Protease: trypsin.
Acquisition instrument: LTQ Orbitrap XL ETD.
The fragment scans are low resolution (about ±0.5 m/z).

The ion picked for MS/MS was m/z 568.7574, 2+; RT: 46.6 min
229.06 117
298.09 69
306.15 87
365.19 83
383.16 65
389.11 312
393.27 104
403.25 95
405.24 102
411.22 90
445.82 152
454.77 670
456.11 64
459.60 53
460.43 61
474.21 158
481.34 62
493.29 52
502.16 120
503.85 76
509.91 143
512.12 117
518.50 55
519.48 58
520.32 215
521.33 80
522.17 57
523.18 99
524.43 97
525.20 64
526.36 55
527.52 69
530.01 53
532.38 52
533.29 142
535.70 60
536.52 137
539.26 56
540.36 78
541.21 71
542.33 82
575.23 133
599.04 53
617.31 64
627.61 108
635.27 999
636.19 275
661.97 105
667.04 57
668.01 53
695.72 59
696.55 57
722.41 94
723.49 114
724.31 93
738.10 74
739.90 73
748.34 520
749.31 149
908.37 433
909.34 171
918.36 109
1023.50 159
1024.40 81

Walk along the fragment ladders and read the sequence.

Charge 2+ and m/z 568.7574 put the neutral mass of the precursor at 1135.500 Da.

y series, C-terminal end first, starting from the mass of water plus a proton (19.018):
y2 306.15: +287.13 = a gap that fits M + R, or T + W (order open)
y3 405.24: +99.09 = V
y4 520.32: +115.08 = D
y5 635.27: +114.95 = D
y6 748.34: +113.07 = L/I
y7 908.37: +160.03 = C(+57.02)
y8 1023.50: +115.13 = D
What is left from the last y ion to MH+: 113.01 = L/I

b series | from N-terminus | start H+ (1.007):
b2 229.06: +228.05 = a gap that fits D + L/I, or E + V, or M + P, or N + N (order open)
b3 389.11: +160.05 = C(+57.02)
b4 502.16: +113.05 = L/I

Sequence with mass gaps: LDC(+57.02)LDDV<287.13>. Each L may be isoleucine.

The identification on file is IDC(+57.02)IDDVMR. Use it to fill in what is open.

287.13: MR, 287.142 by calculation
Its calculated mass is 1135.500 Da, and the precursor gives 1135.500.

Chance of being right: 99%
Peaks accounted for: b2 at 229.06, y2 at 306.15, b3 at 389.11, y3 at 405.24, y7-H2O²⁺ at 445.82, y7²⁺ at 454.77, a4 at 474.21, b4 at 502.16, y8²⁺ at 512.12, y4 at 520.32, y4 M+1 at 521.33, y5 at 635.27, y5 M+1 at 636.19, y6 at 748.34, y6 M+1 at 749.31, y7 at 908.37, y7 M+1 at 909.34, y8 at 1023.50, y8 M+1 at 1024.40